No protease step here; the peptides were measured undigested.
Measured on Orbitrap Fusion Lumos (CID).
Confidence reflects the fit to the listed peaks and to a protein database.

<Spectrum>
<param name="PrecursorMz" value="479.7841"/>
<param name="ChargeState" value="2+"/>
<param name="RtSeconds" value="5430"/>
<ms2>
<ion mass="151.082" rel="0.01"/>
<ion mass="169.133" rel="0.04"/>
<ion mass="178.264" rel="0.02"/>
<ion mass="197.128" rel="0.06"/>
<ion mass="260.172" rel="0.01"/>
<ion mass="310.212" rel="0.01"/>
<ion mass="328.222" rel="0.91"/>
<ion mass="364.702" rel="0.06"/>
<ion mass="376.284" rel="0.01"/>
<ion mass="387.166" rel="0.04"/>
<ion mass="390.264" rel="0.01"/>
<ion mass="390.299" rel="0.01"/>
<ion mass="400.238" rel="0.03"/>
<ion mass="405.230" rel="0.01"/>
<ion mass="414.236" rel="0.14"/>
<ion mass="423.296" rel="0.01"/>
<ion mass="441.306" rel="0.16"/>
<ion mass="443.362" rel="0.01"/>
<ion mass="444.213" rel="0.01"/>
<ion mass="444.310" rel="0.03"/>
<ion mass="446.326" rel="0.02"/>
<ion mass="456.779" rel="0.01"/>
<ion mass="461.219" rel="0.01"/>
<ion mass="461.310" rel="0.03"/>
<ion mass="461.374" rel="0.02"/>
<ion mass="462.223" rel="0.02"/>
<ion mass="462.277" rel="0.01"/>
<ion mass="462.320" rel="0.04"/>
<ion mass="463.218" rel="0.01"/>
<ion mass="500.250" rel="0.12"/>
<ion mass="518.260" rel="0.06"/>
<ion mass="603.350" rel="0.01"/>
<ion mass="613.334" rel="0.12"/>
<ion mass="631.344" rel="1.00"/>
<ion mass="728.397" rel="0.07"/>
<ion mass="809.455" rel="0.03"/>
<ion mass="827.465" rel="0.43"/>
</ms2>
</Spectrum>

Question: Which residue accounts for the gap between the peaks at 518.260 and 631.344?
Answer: The gap comes to 113.084. The residue that fits is leucine or isoleucine (L/I), residue mass 113.084.

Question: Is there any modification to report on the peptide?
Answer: No, there is none to report.

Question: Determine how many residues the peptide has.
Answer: Residues: 8.

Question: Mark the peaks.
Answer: y3 +PVI (328.22), y4 +L (441.31), b4 (518.26), b5 +L (631.34), b6 +P (728.40), b7 +V (827.47), y3-H2O (310.21), y4-H2O (423.30), b3-H2O (387.17), b4-H2O (500.25), b5-H2O (613.33), b7-H2O (809.46), a5 (603.35), int. PV-CO (169.13), int. PV (197.13)

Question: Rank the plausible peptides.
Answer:
#1 EQFLLPVI (99%)

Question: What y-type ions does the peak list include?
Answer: y3 and y4.

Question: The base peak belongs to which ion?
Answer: m/z 631.344 is identified as b5, representing the first 5 residues (EQFLL), charge 1+.

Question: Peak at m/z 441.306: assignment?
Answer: m/z 441.306 is identified as y4, representing the last 4 residues (LPVI), charge 1+.

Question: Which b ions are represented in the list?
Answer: b4, b5, b6 and b7.